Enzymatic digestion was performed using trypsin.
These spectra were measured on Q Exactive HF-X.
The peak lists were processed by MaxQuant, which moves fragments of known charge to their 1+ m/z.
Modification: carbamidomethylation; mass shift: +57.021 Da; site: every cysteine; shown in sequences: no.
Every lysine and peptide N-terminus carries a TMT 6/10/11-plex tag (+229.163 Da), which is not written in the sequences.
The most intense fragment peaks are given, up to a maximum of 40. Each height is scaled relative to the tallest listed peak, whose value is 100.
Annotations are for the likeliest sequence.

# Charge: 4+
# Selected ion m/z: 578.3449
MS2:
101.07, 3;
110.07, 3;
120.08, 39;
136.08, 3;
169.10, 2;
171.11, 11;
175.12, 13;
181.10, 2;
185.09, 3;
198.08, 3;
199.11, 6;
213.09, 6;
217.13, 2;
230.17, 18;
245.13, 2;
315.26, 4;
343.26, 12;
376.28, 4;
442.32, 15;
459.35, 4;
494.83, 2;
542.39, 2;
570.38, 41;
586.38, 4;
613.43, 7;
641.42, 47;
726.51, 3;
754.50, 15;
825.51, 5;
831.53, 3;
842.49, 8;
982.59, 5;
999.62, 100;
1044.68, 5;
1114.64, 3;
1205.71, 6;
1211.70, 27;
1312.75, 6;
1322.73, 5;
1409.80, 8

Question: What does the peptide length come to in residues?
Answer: Length: 17 residues.

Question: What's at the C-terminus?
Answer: The residue is arginine (R).

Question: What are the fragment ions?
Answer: 175.12 is y1 +R, 831.53 is y5, 999.62 is y7 +PA, 1114.64 is y8 +D, 1211.70 is y9 +P, 1312.75 is y10 +T, 1409.80 is y11 +P, 343.26 is b1 +L, 442.32 is b2 +V, 570.38 is b3 +Q, 641.42 is b4 +A, 754.50 is b5 +I, 982.59 is y7-NH3, 315.26 is a1, 542.39 is a3, 613.43 is a4, 726.51 is a5, 169.10 is internal-PA, 171.11 is internal-PT-CO, 181.10 is internal-PT-H2O, 185.09 is internal-PD-CO, 199.11 is internal-PT, 213.09 is internal-PD, 217.13 is internal-FP-CO, 245.13 is internal-FP, 586.38 is internal-LKD, 825.51 is internal-PAALKD, 101.07 is imm(Q), 120.08 is imm(F), 230.17 is whole tag

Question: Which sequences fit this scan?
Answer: LVQAIFPTPDPAALKDR (prob. 0.99)

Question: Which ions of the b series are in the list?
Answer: b1, b2, b3, b4 and b5.